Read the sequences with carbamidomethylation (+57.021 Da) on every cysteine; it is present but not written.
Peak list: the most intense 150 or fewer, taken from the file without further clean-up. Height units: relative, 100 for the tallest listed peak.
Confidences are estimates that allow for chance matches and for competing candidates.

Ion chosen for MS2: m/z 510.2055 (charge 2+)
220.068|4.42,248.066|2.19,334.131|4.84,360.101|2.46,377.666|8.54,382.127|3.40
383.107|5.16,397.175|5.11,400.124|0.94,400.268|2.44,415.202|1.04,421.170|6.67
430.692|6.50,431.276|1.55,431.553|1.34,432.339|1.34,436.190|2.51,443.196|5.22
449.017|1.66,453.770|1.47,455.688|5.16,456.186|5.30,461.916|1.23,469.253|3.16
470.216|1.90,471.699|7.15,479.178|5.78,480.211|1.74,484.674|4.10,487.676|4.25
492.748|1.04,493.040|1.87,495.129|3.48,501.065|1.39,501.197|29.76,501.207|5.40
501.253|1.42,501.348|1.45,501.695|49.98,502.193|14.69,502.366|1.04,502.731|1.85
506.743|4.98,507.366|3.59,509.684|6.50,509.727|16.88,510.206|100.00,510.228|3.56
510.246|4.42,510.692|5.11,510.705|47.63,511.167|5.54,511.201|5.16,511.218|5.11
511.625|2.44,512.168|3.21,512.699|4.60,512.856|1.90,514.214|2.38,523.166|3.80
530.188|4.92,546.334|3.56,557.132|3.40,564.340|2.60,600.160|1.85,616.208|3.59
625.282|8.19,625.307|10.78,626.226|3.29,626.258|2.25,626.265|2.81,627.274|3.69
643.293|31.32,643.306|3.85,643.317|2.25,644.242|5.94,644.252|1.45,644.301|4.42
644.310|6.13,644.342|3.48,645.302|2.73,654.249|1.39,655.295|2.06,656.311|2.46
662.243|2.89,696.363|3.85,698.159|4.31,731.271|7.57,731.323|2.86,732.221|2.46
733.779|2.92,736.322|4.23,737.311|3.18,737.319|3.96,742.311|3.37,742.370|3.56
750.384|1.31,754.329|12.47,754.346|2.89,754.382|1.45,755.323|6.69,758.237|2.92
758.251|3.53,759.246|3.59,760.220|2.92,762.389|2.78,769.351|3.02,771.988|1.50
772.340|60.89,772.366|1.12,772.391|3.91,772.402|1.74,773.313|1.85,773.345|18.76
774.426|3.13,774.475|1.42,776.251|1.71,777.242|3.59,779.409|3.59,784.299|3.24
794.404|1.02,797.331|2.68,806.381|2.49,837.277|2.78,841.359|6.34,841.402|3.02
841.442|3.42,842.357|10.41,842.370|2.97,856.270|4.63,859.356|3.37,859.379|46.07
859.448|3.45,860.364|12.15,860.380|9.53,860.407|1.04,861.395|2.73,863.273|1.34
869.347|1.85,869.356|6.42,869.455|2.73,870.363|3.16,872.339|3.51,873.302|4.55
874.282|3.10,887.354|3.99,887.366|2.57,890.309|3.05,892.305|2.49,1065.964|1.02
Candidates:
* CSEY[+79.9663]RPK | 98%
PTMs: phosphorylation on Y4
Matched intensity: 44%
Bonds covered: 6 of 6
Measured neutral mass: 1018.396 Da
Residues whose order the peaks leave open: none
Ion assignments: parent++ = 510.206, y5 = 772.340, parent-NH3++ = 501.695, y6 = 859.379, y4 = 643.293, parent-H2O++ = 501.197, parent-NH3++ 13C = 502.193, y5-H2O = 754.329, y6-NH3 = 842.357, y6 13C = 860.380, y5-H2O++ = 377.666, y5-NH3 = 755.323, y6-H2O = 841.359, b6-NH3 = 856.270, b6 = 873.302, b5-H2O = 758.237, y4-NH3 = 626.265, y3 = 400.268, b2 = 248.066, b5 = 776.251

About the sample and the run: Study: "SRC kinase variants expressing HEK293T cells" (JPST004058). The analysed material came from Homo sapiens. Sample details: strain: HEK293T; material: cell lysate; extract: TiO2 phosphopeptide enrichment. Enzyme used for proteolysis: trypsin.